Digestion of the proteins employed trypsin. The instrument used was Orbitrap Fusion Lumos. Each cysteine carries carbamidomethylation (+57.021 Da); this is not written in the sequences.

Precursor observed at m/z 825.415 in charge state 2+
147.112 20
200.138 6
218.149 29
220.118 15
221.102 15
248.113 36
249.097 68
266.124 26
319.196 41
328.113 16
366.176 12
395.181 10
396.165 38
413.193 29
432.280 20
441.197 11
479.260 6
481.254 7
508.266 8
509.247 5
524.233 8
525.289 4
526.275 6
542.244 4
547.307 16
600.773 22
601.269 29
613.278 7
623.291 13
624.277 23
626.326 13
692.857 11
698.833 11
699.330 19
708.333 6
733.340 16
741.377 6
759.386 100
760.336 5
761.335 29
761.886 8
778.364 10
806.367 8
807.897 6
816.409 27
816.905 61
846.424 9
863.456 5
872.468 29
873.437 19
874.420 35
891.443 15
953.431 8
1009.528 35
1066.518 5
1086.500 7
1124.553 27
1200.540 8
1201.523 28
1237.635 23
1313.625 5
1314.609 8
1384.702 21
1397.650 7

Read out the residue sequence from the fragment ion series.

Since the precursor at m/z 825.415 has charge 2+, its neutral mass is 1648.815 Da.

y series, read from the C-terminus, beginning at water plus a proton (19.018):
y1 147.112: +128.094 = K
y2 218.149: +71.037 = A
y3 319.196: +101.047 = T
y4 432.280: +113.084 = L/I
y5 547.307: +115.027 = D
y7 759.386: +212.079 = possibly D + P
y8 872.468: +113.082 = L/I
y9 1009.528: +137.060 = H
y10 1124.553: +115.025 = D
y11 1237.635: +113.082 = L/I
y12 1384.702: +147.067 = F
From the last y ion to the intact peptide (MH+): 265.12 = possibly H + Q

Stepping through the b ions from the N-terminus, beginning from a proton (1.007):
b2 266.124: +265.117 = possibly H + Q
b3 413.193: +147.069 = F
b4 526.275: +113.082 = L/I
b6 778.364: +252.089 = possibly D + H
b7 891.443: +113.079 = L/I

Reading, N- to C-terminus: [gap 265.117]FLDHL[gap 212.079]DLTAK (unresolved stretches are given as masses). Mass does not tell L from I, so L stands for either.

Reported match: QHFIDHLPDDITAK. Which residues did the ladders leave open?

Gap 265.117 -> QH (265.117)
Gap 212.079 -> PD (212.080)
Whole peptide: calculated 1648.821 Da, measured 1648.815.

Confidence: secure, 99%
Peak labels: 759.386 = y7 | 249.097 = b2-NH3 | 816.905 = precursor-NH3^2 | 319.196 = y3 | 396.165 = b3-NH3 | 248.113 = b2-H2O | 1009.528 = y9 | 874.420 = b7-NH3 | 761.335 = b6-NH3 | 218.149 = y2 | 413.193 = b3 | 872.468 = y8 | 601.269 = b10-NH3^2 | 1201.523 = b10-NH3 | 1124.553 = y10 | 816.409 = precursor-H2O^2 | 266.124 = b2 | 1237.635 = y11 | 624.277 = b5-NH3 | 600.773 = b10-H2O^2 | 1384.702 = y12 | 147.112 = y1 | 432.280 = y4 | 873.437 = b7-H2O | 328.113 = int(PDD) | 547.307 = y5 | 891.443 = b7 | 623.291 = b5-H2O | 366.176 = int(IDH) | 441.197 = int(LPDD) | 692.857 = y12^2 | 778.364 = b6 | 395.181 = b3-H2O | 508.266 = b4-H2O | 1200.540 = b10-H2O | 1314.609 = b11-NH3 | 1086.500 = b9-NH3 | 613.278 = int(PDDITA) | 200.138 = y2-H2O | 708.333 = b12-NH3^2 | 741.377 = y7-H2O | 526.275 = b4 | 479.260 = int(IDHL) | 1313.625 = b11-H2O | 509.247 = b4-NH3 | 542.244 = int(PDDIT)